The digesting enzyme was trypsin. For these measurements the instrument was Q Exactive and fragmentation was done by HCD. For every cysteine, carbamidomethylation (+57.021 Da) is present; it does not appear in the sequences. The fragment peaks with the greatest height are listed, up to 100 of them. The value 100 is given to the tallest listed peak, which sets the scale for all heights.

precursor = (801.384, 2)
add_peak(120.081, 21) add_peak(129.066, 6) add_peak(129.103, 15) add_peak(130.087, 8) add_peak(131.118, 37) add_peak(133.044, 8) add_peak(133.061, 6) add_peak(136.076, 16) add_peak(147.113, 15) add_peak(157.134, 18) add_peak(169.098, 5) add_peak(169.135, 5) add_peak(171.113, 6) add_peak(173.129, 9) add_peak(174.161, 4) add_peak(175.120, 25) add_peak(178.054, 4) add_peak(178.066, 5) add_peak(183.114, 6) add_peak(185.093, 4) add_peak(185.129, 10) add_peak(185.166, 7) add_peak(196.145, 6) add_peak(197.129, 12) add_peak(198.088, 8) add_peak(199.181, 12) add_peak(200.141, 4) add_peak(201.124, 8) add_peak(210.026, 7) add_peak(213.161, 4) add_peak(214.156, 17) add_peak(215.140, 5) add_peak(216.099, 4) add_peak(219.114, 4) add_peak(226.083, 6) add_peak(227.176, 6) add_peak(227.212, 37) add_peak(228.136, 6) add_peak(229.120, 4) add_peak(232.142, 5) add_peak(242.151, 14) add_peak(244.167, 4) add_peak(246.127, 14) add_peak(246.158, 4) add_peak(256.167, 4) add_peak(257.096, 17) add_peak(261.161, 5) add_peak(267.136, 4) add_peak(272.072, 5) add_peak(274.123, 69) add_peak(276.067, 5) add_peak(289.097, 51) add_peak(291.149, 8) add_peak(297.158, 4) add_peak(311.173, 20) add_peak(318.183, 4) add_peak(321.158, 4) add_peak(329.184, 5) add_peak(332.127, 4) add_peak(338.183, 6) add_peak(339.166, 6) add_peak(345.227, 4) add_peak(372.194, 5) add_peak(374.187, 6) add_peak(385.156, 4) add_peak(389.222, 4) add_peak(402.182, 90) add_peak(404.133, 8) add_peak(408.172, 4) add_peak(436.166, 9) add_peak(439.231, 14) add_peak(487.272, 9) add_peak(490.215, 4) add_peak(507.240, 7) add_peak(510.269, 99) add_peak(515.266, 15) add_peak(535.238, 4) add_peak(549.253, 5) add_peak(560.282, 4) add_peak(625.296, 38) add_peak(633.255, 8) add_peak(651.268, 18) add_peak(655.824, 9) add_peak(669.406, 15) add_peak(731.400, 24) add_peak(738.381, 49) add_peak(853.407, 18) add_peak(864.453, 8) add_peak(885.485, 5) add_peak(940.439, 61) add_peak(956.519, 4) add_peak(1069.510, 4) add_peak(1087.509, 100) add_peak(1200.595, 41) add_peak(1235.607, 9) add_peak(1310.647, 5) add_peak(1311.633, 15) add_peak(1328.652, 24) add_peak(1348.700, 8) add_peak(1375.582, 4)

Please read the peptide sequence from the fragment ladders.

Charge 2+ and m/z 801.384 put the neutral mass of the precursor at 1600.753 Da.

Beginning at water plus a proton (19.018), read the y ions from the C-terminus:
y1 175.120: +156.102 = R
y2 338.183: +163.063 = Y
y3 439.231: +101.048 = T
y4 510.269: +71.038 = A
y5 625.296: +115.027 = perhaps D
y6 738.381: +113.085 = L/I
y7 853.407: +115.026 = D
y8 940.439: +87.032 = S
y9 1087.509: +147.070 = F
y10 1200.595: +113.086 = L/I
y11 1328.652: +128.057 = Q
From the last y ion up to MH+: 273.11 = tentatively C(+57.02) + L/I, or S + W, order unknown

Starting from a proton (1.007), the b series reads from the N-terminus:
b2 274.123: +273.116 = tentatively C(+57.02) + L/I, or S + W, order unknown
b3 402.182: +128.059 = Q
b4 515.266: +113.084 = L/I

These singly charged ions give only part of the sequence: [273.116]QLFSDL[115.027]ATYR. Each L may be isoleucine.

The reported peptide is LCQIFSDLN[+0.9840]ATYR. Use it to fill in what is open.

273.116 = LC[+57.0215] (calculated 273.115)
115.027 = N[+0.9840] (calculated 115.027)
Its calculated mass is 1600.756 Da, and the precursor gives 1600.753.

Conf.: confident
Peaks accounted for: 175.120 -> y1 | 338.183 -> y2 | 439.231 -> y3 | 510.269 -> y4 | 625.296 -> y5 | 738.381 -> y6 | 853.407 -> y7 | 940.439 -> y8 | 1087.509 -> y9 | 1200.595 -> y10 | 1328.652 -> y11 | 274.123 -> b2 | 402.182 -> b3 | 515.266 -> b4 | 321.158 -> y2-NH3 | 1310.647 -> y11-H2O | 1311.633 -> y11-NH3 | 655.824 -> y11-H2O 2+ | 385.156 -> b3-NH3 | 246.127 -> a2 | 374.187 -> a3 | 487.272 -> a4 | 201.124 -> int. DL-CO | 214.156 -> int. QI-CO | 229.120 -> int. DL | 242.151 -> int. QI | 261.161 -> int. IF | 289.097 -> int. CQ | 389.222 -> int. QIF | 549.253 -> int. CQIF | 120.081 -> imm(F) | 133.044 -> imm(C(cam)) | 136.076 -> imm(Y)